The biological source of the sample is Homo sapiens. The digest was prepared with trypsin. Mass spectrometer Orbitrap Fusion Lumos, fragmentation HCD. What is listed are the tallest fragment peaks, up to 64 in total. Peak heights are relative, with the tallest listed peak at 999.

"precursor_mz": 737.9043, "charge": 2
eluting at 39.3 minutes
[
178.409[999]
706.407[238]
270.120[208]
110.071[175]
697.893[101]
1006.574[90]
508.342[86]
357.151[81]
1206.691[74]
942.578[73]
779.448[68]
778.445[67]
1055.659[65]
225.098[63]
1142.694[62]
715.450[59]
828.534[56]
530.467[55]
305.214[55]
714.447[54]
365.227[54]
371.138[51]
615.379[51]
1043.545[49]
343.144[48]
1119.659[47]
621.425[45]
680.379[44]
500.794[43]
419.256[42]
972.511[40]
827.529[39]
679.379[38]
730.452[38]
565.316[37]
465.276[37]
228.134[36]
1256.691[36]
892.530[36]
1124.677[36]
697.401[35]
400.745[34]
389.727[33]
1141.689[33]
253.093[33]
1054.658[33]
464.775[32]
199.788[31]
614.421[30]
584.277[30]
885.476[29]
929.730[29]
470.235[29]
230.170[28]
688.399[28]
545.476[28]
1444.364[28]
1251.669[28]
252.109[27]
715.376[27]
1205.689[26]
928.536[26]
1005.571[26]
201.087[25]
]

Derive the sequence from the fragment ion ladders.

Since the precursor at m/z 737.9043 has charge 2+, its neutral mass is 1473.794 Da.

Here is the y series, read from the C-terminus and starting from water plus a proton (19.018):
y2 270.120: +251.102 = maybe H + N; order not shown
y3 357.151: +87.031 = S
y4 470.235: +113.084 = L/I
y5 584.277: +114.042 = N
Delta mass, final y ion to intact peptide (MH+): 890.52 = a stretch that the mass alone does not identify

Take a proton (1.007) as the start and read the b series from the N-terminus:
b1 419.256: +418.249 = N with the terminal +304.21
b3 679.379: +260.123 = maybe L/I + M(+15.99), or P + Y; order not shown
b4 778.445: +99.066 = V
b6 1005.571: +227.126 = maybe A + R, or L/I + N, or Q + V; order not shown
b8 1205.689: +200.118 = maybe L/I + S, or T + V; order not shown
Going from the last b ion to the whole peptide (MH+ minus water): 251.10 = maybe H + N; order not shown

The complement of y 584.277 lies 113.09 from b 778.445: L/I

Result: (+304.21)-N[260.123 Da]VLNLS[251.102 Da], incomplete where a mass is shown. I and L are not distinguished.

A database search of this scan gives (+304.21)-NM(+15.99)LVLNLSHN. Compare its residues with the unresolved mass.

- M(+15.99)L: calculated 260.119, observed 260.123
- HN: calculated 251.102, observed 251.102
Its calculated mass is 1473.793 Da, and the precursor gives 1473.794.

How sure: 99%
Identified fragments: 270.120 is y2 +HN | 357.151 is y3 +S | 470.235 is y4 +L | 584.277 is y5 +N | 419.256 is b1 +(+304.21)-N | 679.379 is b3 +M(+15.99)L | 778.445 is b4 +V | 1005.571 is b6 +LN | 1205.689 is b8 +LS | 252.109 is y2-H2O | 253.093 is y2-NH3 | 615.379 is b3-CH4SO | 714.447 is b4-CH4SO | 827.529 is b5-CH4SO | 1054.658 is b7-CH4SO | 1141.689 is b8-CH4SO | 110.071 is imm H | 305.214 is intact tag | 779.448 is b4 iso1